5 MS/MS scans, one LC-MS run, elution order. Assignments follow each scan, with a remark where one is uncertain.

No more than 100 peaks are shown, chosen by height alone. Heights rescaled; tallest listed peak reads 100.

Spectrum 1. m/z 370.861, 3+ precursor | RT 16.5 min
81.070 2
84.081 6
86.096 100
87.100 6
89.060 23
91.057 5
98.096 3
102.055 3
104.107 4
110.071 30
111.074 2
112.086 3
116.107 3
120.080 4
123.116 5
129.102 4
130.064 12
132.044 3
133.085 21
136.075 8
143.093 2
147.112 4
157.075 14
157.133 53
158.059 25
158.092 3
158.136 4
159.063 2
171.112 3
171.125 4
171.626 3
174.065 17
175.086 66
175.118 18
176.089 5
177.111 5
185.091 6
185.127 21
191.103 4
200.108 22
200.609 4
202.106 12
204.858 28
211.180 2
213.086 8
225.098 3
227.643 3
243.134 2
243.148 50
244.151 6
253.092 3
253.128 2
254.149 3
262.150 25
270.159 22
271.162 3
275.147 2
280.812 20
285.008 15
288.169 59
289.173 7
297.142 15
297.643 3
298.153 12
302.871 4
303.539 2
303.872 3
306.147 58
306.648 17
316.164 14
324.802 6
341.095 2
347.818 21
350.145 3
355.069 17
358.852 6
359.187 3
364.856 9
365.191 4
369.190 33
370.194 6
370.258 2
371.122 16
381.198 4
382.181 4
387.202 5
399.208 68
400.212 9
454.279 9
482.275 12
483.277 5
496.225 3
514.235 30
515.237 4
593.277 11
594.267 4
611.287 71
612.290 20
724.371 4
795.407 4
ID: W(+15.99)LAIPDHSR (likely, 65%); else something unlisted (unlikely, 35%)
Ion assignments: 86.096 = immonium L/I, 87.100 = immonium L/I M+1, 110.071 = immonium H, 111.074 = immonium H M+1, 112.086 = immonium R-NH3, 157.133 = int(LA-CO), 158.092 = y1-NH3, 158.136 = int(LA-CO) M+1, 175.086 = a1, 175.118 = y1, 176.089 = a1 M+1, 185.091 = int(PD-CO), 185.127 = int(LA), 191.103 = y3-H2O++, 200.108 = y3++, 200.609 = y3++ M+1, 213.086 = int(PD), 225.098 = int(HS), 253.092 = int(DH), 262.150 = y2, 288.169 = a2, 289.173 = a2 M+1, 297.142 = y5-H2O++, 297.643 = y5-H2O++ M+1, 298.153 = b2-H2O, 306.147 = y5++, 306.648 = y5++ M+1, 316.164 = b2, 350.145 = int(PDH), 364.856 = prec-H2O+++, 365.191 = prec-H2O+++ M+1, 369.190 = b3-H2O, 370.194 = b3-H2O M+1, 381.198 = y3-H2O, 382.181 = y3-NH3, 387.202 = b3, 399.208 = y3, 400.212 = y3 M+1, 482.275 = b4-H2O, 483.277 = b4-H2O M+1, 496.225 = y4-H2O, 514.235 = y4, 515.237 = y4 M+1, 593.277 = y5-H2O, 594.267 = y5-NH3, 611.287 = y5, 612.290 = y5 M+1, 724.371 = y6, 795.407 = y7

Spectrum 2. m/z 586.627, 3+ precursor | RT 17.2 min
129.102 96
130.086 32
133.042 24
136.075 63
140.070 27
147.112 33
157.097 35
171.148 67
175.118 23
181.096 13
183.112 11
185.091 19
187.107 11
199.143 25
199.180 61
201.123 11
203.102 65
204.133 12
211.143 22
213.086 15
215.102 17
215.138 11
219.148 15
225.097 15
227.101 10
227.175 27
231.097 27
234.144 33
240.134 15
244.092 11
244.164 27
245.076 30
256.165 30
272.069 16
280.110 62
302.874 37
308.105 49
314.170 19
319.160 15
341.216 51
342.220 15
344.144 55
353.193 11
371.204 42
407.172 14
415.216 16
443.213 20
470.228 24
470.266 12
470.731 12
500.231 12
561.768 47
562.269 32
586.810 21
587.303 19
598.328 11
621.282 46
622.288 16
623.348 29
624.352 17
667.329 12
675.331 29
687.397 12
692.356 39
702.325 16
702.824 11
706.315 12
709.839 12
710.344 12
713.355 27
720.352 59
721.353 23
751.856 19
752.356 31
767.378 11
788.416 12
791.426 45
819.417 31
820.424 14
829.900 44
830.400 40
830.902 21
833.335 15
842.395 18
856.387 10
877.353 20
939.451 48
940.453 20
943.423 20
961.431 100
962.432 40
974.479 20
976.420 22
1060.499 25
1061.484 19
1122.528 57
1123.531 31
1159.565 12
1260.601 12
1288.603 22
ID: no peptide assigned

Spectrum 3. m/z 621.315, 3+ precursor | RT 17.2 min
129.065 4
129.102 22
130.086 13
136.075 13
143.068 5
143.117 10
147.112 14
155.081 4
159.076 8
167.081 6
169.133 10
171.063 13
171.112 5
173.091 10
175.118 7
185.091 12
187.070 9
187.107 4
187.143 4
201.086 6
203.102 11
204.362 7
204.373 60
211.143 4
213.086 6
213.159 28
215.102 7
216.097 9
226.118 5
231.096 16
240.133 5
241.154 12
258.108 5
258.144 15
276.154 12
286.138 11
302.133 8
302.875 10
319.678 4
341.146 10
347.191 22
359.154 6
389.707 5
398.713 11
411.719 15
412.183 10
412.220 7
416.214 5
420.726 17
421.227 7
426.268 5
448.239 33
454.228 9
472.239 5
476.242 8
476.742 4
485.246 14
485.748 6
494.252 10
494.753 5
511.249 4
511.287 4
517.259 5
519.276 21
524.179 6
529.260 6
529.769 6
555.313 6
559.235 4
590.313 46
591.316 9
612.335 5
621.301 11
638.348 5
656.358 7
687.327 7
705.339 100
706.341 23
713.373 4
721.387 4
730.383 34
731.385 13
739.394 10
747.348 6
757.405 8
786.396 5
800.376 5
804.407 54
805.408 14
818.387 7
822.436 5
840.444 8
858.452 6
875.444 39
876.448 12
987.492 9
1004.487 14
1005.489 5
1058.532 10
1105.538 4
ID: (+26.02)-TLKGETTTEAVDAATAEK (likely, 75%); else something unlisted (unlikely, 25%)
Ion assignments: 129.102 = y1-H2O, 130.086 = y1-NH3, 143.117 = int(AV-CO), 147.112 = y1, 155.081 = int(AT-H2O), 159.076 = int(GE-CO), 171.112 = int(AV), 173.091 = int(AT), 185.091 = int(TT-H2O), 187.070 = int(GE), 187.107 = int(VD-CO), 201.086 = int(EA), 203.102 = int(TT), 213.086 = int(ET-H2O), 213.159 = a2, 215.102 = int(VD), 231.096 = int(ET), 241.154 = b2, 258.108 = int(DAA), 258.144 = y2-H2O, 276.154 = y2, 286.138 = int(AVD), 302.133 = int(TEA), 319.678 = b6-H2O++, 347.191 = y3, 359.154 = int(DAAT), 416.214 = int(KGET), 420.726 = b8-H2O++, 421.227 = b8-H2O++ M+1, 426.268 = b4, 448.239 = y4, 485.246 = b9-H2O++, 485.748 = b9-H2O++ M+1, 494.252 = b9++, 494.753 = b9++ M+1, 519.276 = y5, 529.769 = b10++, 555.313 = b5, 590.313 = y6, 591.316 = y6 M+1, 638.348 = b6-H2O, 656.358 = b6, 687.327 = y7-H2O, 705.339 = y7, 706.341 = y7 M+1, 739.394 = b7-H2O, 747.348 = y15++, 757.405 = b7, 786.396 = y8-H2O, 804.407 = y8, 805.408 = y8 M+1, 840.444 = b8-H2O, 858.452 = b8, 875.444 = y9, 876.448 = y9 M+1, 987.492 = b9, 1004.487 = y10, 1005.489 = y10 M+1, 1058.532 = b10, 1105.538 = y11

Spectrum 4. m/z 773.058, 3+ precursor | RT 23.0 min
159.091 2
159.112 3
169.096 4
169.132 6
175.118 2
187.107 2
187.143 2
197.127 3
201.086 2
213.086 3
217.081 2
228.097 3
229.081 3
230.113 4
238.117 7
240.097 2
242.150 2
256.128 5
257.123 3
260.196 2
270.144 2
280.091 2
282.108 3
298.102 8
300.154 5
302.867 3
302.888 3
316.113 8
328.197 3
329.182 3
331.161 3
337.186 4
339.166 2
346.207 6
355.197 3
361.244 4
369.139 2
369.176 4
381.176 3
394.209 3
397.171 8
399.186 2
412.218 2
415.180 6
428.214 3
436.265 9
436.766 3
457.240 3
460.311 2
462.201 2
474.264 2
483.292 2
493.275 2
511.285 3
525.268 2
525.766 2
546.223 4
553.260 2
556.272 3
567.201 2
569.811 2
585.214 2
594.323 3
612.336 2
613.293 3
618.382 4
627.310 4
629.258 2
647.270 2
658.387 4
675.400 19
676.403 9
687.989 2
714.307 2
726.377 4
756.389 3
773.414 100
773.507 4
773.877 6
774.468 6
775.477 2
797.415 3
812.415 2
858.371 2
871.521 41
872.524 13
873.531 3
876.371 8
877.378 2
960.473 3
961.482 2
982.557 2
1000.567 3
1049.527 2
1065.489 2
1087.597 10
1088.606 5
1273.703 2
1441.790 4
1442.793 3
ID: ADIDMTQTPASVSEPVGGTVTIK (likely, 75%); else something unlisted (unlikely, 25%)
Ion assignments: 159.112 = int(SV-CO), 169.096 = int(PA), 169.132 = int(PV-CO), 187.107 = int(SV), 197.127 = int(PV), 217.081 = int(SE), 230.113 = int(TQ), 238.117 = int(PAS-H2O), 256.128 = int(PAS), 260.196 = y2, 270.144 = int(TPA), 300.154 = b3, 331.161 = int(TQT), 355.197 = int(PASV), 361.244 = y3, 397.171 = b4-H2O, 412.218 = int(PVGGT), 415.180 = b4, 428.214 = int(TQTP), 436.265 = y9++, 436.766 = y9++ M+1, 460.311 = y4, 462.201 = int(MTQT), 511.285 = int(PVGGTV), 546.223 = b5, 618.382 = y6, 629.258 = b6-H2O, 647.270 = b6, 675.400 = y7, 676.403 = y7 M+1, 858.371 = b8-H2O, 871.521 = y9, 872.524 = y9 M+1, 873.531 = y9 M+2, 876.371 = b8, 877.378 = b8 M+1, 982.557 = y10-H2O, 1000.567 = y10, 1087.597 = y11, 1088.606 = y11 M+1, 1273.703 = y13, 1441.790 = y15, 1442.793 = y15 M+1

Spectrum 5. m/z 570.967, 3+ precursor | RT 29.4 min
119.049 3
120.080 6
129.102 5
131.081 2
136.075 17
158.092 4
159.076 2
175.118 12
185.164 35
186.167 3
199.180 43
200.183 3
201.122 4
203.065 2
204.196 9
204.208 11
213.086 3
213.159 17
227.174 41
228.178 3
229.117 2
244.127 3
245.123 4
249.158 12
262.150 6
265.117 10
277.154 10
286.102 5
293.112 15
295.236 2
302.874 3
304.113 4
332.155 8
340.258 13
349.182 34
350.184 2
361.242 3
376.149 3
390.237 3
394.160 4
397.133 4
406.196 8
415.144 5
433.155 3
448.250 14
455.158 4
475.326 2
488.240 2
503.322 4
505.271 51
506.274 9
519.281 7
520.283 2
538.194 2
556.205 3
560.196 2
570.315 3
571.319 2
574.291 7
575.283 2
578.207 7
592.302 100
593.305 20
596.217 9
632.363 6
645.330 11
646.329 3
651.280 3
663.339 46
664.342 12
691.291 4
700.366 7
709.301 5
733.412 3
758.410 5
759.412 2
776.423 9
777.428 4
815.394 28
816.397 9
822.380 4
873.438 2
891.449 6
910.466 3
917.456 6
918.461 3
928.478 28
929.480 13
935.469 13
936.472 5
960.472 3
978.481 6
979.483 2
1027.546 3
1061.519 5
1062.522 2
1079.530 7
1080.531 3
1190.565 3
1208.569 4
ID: LLIYSTSNLNSGVSSR (likely, 75%); else something unlisted (unlikely, 25%)
Ion assignments: 136.075 = immonium Y, 158.092 = y1-NH3, 175.118 = y1, 199.180 = a2, 200.183 = a2 M+1, 227.174 = b2, 228.178 = b2 M+1, 244.127 = int(SGV), 245.123 = y2-NH3, 249.158 = int(IY-CO), 262.150 = y2, 277.154 = int(IY), 332.155 = y3-NH3, 340.258 = b3, 349.182 = y3, 350.184 = y3 M+1, 390.237 = int(LIY), 448.250 = y4, 475.326 = a4, 488.240 = y5-NH3, 503.322 = b4, 505.271 = y5, 506.274 = y5 M+1, 574.291 = y6-H2O, 592.302 = y6, 593.305 = y6 M+1, 1190.565 = y12-H2O

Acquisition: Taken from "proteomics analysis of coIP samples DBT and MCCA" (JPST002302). Source organism: Mus musculus. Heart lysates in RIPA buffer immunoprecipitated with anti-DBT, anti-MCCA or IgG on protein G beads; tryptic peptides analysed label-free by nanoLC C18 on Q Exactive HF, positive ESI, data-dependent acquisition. The sample: genotype: wild type; treatment: anti-DBT antibody pull-down. Enzymatic digestion was performed using trypsin. Fragmentation mode: HCD.